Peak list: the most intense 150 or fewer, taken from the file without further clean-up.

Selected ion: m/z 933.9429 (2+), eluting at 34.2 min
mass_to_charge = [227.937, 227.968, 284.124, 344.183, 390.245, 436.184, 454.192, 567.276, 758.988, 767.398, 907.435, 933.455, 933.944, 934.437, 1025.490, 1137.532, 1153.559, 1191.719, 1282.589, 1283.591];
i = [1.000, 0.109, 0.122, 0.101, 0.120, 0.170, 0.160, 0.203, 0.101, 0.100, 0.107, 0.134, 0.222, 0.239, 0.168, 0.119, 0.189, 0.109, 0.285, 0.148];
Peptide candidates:
1. (pyro)-QATSTLEQEETFEKSR - 90%
Modified residues: cyclisation to pyroglutamate on the N-terminus
Molecular formula: C78H123N21O32
Calculated monoisotopic mass: 1865.8643 Da
Precursor error: +3.7 ppm
Explained intensity: 42%
Bond coverage: 5 of 15
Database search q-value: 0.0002
Measured neutral mass: 1865.871 Da
Residues whose order the peaks leave open: Q1-T3, S4-L6, E7-Q8, T11-E13, K14-R16
Ions assigned: 284.124 = b3 | 344.183 = internal TLE | 390.245 = y3 | 454.192 = b5-H2O | 567.276 = b6-H2O | 767.398 = y6 | 933.944 = precursor^2+ | 1025.490 = y8 | 1282.589 = y10 | 1283.591 = y10 M+1

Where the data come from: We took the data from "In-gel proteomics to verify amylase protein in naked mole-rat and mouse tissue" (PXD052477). Species in the dataset: Mus musculus and Heterocephalus glaber. Sample conditions: extract: in-gel tryptic digest. Digestion was done with trypsin. The spectra come from Orbitrap Exploris 480, and fragmentation was by HCD.